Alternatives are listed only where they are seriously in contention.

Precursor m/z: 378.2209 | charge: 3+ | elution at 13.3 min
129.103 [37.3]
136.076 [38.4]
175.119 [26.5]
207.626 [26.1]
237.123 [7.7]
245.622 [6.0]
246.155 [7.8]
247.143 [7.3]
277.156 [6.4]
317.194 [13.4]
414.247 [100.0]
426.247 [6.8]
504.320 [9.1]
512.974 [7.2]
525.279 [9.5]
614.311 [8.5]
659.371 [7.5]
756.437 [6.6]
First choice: KVIYSQPAAR, probability 99%
Mods: none | Elemental formula: C51H85N15O14 | Theoretical neutral mass: 1131.6400 Da | Source protein: Junctional adhesion molecule A (F11R, A0A8I3Q8L7) | Stretches of unproven order: K1-Y4, S5-Q6
Fragment ions:
mz,ion
175.12,y1
246.16,y2
317.19,y3
414.25,y4
207.63,y4++
504.32,b4
525.28,y5-NH3
277.16,internal IY
136.08,imm. Y

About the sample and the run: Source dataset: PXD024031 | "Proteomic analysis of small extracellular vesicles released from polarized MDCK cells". The sample was obtained from Canis lupus familiaris. The proteins underwent trypsin digestion. The spectra were recorded on Q Exactive.